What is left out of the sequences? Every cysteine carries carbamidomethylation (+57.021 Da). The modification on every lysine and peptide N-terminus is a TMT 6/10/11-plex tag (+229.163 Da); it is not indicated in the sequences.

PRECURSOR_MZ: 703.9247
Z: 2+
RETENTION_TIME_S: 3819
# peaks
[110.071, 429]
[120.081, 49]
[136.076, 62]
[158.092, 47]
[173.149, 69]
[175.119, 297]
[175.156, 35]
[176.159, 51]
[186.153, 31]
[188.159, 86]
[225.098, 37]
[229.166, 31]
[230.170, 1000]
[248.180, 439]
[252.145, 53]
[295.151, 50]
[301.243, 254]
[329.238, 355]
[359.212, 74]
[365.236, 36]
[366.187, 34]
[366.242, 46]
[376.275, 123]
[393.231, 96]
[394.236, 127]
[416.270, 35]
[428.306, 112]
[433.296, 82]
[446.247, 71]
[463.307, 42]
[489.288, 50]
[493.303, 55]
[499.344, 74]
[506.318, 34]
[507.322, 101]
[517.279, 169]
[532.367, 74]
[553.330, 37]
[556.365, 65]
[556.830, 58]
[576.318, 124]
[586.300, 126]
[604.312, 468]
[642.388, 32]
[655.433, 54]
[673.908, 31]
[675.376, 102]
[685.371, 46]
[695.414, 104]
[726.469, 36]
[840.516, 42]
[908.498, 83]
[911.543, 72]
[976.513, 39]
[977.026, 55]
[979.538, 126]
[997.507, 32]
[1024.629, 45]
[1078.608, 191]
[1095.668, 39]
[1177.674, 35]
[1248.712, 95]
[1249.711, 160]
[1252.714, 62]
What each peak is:
y(1) +R	175.12
y(9)	908.50
y(10) +A	979.54
y(11) +V	1078.61
b(1) +V	329.24
b(2) +V	428.31
b(3) +A	499.34
b(4) +G	556.37
b(5) +V	655.43
b(6) +A	726.47
b(7) +N	840.52
b(8) +A	911.54
b(9) +L	1024.63
b(10) +A	1095.67
y(1)-NH3	158.09
y(2)-NH3	295.15
y(3)-NH3	366.19
a(1)	301.24
prec-NH3++	695.41
immonium H	110.07
whole tag	230.17
Interpretation: VVAGVANALAHR
Est. probability: 99%
Next best: nothing close
Matched intensity: 49% | Cleavages seen: 11 of 11 | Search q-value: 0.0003 | Source protein: Hemoglobin subunit beta (HBB, P02070) | Residues the ladder does not order: none

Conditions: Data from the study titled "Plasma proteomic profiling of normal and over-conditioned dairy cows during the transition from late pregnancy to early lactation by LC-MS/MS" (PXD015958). The sample was taken from Bos taurus. The study asks how the plasma proteome of dairy cows changes during the transition from late pregnancy to early lactation, and whether it differs between over-conditioned (high body condition score) and normal cows. Plasma from 5 cows per group at days -49, +7 and +21 relative to calving was measured by TMT 10plex quantitative proteomics, with a pooled internal standard in each plex. Conditions of this sample: strain: Holstein; material: blood plasma. Digestion enzyme: trypsin. These spectra were measured on Q Exactive Plus.